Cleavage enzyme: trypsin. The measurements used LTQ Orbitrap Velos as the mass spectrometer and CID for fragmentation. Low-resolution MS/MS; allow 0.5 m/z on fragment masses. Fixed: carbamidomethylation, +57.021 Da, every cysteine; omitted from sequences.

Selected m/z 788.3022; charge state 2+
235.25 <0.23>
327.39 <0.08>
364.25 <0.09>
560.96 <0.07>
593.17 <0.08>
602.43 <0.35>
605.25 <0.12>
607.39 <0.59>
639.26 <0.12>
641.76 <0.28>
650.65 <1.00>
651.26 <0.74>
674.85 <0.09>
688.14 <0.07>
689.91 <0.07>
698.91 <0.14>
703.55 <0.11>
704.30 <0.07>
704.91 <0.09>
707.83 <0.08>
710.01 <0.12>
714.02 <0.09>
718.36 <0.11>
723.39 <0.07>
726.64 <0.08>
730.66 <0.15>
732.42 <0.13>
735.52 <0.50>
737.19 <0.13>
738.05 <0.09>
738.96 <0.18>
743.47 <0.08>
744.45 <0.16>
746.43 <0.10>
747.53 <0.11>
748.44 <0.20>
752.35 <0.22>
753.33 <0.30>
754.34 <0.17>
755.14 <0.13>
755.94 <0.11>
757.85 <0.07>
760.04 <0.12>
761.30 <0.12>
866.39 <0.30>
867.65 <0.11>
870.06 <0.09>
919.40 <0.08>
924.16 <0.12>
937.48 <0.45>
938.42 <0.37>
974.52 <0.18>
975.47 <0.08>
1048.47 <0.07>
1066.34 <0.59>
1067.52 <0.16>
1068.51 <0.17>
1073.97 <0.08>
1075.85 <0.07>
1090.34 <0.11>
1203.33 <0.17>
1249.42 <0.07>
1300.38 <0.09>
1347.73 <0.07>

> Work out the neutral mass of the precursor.
1574.590 Da, i.e. (m/z − 1.00728) × 2.

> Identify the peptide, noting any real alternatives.
CDPHEATCYDDGK[Label:13C(6)15N(2)]
Chance of being right: 99%

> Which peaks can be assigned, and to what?
y_11++ = 650.65; y_9 = 1066.34; y_8 = 937.48; y_10++ = 602.43; y_7 = 866.39; y_10 = 1203.33; y_9 13C = 1067.52; y_5 = 605.25; b_5 = 639.26; y_11 = 1300.38; y_8-H2O = 919.40; y_3 = 327.39; b_10 = 1249.42; y_9-H2O = 1048.47

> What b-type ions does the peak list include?
b5 and b10.